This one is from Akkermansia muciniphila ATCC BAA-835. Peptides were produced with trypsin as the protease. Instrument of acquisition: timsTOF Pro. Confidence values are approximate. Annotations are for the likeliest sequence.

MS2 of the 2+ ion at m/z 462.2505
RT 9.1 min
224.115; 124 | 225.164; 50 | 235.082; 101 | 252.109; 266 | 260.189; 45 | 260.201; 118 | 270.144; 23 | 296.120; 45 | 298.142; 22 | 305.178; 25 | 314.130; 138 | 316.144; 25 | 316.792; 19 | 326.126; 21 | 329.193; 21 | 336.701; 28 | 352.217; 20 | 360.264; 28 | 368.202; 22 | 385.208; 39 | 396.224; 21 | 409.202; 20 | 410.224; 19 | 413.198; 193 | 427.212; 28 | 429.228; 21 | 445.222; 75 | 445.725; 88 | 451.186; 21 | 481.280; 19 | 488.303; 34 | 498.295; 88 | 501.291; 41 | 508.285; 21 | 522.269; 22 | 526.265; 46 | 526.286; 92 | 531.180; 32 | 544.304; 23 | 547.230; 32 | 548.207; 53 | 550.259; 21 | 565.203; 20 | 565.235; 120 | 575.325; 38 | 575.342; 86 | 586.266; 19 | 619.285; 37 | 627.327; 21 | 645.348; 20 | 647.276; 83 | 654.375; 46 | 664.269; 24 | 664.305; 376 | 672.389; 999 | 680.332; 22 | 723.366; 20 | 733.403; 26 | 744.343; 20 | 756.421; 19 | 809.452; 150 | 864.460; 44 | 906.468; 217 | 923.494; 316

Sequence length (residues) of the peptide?
Its length is 8 residues.

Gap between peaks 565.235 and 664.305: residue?
A residue mass of 99.068, that of valine (V), matches the observed gap of 99.070.

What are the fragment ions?
m/z 224.12: a2+
m/z 235.08: b2-NH3+
m/z 252.11: b2+
m/z 260.20: y2+
m/z 336.70: y6++
m/z 396.22: y7-H2O++
m/z 488.30: y4+
m/z 526.29: internal PSEVL
m/z 547.23: b5-H2O+
m/z 548.21: b5-NH3+
m/z 565.24: b5+
m/z 575.34: y5+
m/z 647.28: b6-NH3+
m/z 654.38: y6-H2O+
m/z 664.31: b6+
m/z 672.39: y6+
m/z 809.45: y7+
m/z 923.49: prec+

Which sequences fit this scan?
NHPSEVLK
Reliability: 99%

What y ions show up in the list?
y2, y4, y5, y6 and y7.

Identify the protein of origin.
30S ribosomal protein S1 (Amuc_0247, B2UME1), residues 397 to 404.

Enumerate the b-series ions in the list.
b2, b5 and b6.